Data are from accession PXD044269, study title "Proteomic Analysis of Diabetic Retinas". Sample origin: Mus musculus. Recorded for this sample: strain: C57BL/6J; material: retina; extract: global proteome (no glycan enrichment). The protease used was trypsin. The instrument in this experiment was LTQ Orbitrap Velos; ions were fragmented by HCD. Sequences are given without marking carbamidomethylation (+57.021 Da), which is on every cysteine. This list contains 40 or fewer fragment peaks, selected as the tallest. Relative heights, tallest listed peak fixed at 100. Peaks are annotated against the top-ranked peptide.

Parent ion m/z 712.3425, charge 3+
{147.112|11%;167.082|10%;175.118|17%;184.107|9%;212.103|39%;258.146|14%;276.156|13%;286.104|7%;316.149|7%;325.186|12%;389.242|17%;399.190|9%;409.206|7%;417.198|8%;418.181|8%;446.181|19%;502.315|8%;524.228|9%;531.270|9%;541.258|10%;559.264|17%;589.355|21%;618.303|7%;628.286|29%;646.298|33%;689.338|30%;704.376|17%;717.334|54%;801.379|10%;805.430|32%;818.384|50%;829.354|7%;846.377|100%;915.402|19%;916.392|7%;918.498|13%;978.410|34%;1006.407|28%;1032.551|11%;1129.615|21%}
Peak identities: b7 (846.38); b6 (717.33); a7 (818.38); internal PN (212.10); a8 (978.41); b5 (646.30); y7 (805.43); a6 (689.34); b5-H2O (628.29); b8 (1006.41); y5 (589.36); y10 (1129.62); b3 (446.18); y3 (389.24); b4 (559.26); y6 (704.38); y2-H2O (258.15); y2 (276.16); internal PNL (325.19); y9 (1032.55); y1 (147.11); b4-H2O (541.26); a4 (531.27); internal PN-CO (184.11); y4 (502.32); a3 (418.18); internal LTDS (417.20); internal DSL (316.15); b7-NH3 (829.35); a5 (618.30)
Interpretation: RCELSAECPNLTDSLLEK
Reliability: confident
Formula: C87H147N25O33S2 | Monoisotopic mass: 2134.0035 Da | Mass error: +1.0 ppm | Protein: Beta-crystallin B3 (Crybb3, Q9JJU9) | Location: 38-55 | Protein's organism: Mus musculus | Order not fixed by the main ion series: R1-E3, N10-L11